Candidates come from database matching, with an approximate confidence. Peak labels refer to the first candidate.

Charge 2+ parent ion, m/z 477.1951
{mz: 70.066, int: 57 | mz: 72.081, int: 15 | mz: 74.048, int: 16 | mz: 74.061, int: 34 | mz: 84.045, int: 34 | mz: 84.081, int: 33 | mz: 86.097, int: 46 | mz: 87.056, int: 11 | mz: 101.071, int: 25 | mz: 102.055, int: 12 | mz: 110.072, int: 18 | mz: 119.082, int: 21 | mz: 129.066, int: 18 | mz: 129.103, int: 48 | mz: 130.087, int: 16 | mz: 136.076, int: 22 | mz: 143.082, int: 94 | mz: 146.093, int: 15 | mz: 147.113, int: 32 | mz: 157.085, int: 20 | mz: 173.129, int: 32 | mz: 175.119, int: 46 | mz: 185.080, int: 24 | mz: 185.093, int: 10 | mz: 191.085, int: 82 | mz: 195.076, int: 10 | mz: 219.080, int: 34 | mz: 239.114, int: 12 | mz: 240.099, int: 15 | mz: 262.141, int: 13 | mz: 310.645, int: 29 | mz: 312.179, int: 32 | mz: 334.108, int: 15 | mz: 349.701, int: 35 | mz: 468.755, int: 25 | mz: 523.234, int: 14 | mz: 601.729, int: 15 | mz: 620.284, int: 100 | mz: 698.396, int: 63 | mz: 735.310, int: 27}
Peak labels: 175.12 (y(1) +R); 523.23 (y(4) +SC[Carbamidomethyl]T); 620.28 (y(5) +P); 310.65 (y(5)²⁺); 735.31 (y(6) +D); 219.08 (b(2) +SM); 334.11 (b(3) +D); 191.09 (a(2)); 70.07 (imm(P)); 74.06 (imm(T))
Peptide matches: {"SMDPSC[Carbamidomethyl]TR": 0.99}
Modified residues: carbamidomethylation on C6 | Monoisotopic mass: 952.3743 Da | Error: +1.5 ppm | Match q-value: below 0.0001 | Protein's organism: Mus musculus | Neutral mass: 952.376 Da | Residues whose order the peaks leave open: S1-M2, S5-T7

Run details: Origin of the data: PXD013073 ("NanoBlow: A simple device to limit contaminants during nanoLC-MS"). The sample material stems from Mus musculus. Whole mouse brain lysed in SDC, reduced/alkylated, trypsin digested, HLB-SPE cleanup; Easy-nLC 1000 with 7 cm C18-AQ column, 12 or 120 min gradients, Q Exactive positive mode, top-15 DDA HCD. Recorded for this sample: material: brain tryptic digest; dose: 100 ng peptide injected. The peptides result from digestion with trypsin. These are HCD spectra acquired on Q Exactive.